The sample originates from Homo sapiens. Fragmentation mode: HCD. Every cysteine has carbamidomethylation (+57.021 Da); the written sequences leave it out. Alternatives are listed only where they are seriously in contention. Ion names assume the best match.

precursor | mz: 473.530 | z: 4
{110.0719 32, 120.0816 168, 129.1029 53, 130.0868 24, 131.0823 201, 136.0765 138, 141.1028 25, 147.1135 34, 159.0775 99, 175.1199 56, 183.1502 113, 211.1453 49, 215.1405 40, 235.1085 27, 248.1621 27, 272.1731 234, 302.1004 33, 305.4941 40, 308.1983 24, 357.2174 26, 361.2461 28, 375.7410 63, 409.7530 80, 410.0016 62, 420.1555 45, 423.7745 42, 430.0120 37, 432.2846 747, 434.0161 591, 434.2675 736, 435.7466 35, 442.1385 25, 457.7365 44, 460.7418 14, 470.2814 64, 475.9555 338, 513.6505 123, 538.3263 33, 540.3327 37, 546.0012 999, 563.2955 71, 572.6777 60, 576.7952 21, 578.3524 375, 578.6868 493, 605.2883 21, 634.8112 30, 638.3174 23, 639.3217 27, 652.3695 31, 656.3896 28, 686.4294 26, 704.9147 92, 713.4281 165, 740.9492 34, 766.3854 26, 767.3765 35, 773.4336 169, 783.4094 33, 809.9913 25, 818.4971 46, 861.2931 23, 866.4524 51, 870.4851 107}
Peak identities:
ion	m/z
y1	175.1199
y2	272.1731
y6^2	375.7410
y7^2	432.2846
y9^2	538.3263
y12^2	713.4281
y12^3	475.9555
y13^3	513.6505
y14^2	818.4971
y14^3	546.0012
y14^4	409.7530
y15^3	578.3524
y15^4	434.0161
b2	159.0775
y7-17^2	423.7745
y11-17^2	656.3896
y12-17^2	704.9147
y14-17^2	809.9913
a2	131.0823
int(PL-28)	183.1502
int(PL)	211.1453
int(PPL)	308.1983
int(PPRPD)	563.2955
y14^4 iso1	410.0016
y15^4 iso1	434.2675
y15^3 iso1	578.6868
Putative IDs:
- SAPPLPPRPDLPPRKPR 90%
Modified residues: none | Monoisotopic mass: 1890.0952 Da | Explained intensity: 77% | Source protein: E3 ubiquitin-protein ligase CBL-C (CBLC, Q9ULV8) | Taxon: Homo sapiens | Order not fixed by the main ion series: S1-A2, P6-R8, P9-D10, P12-K15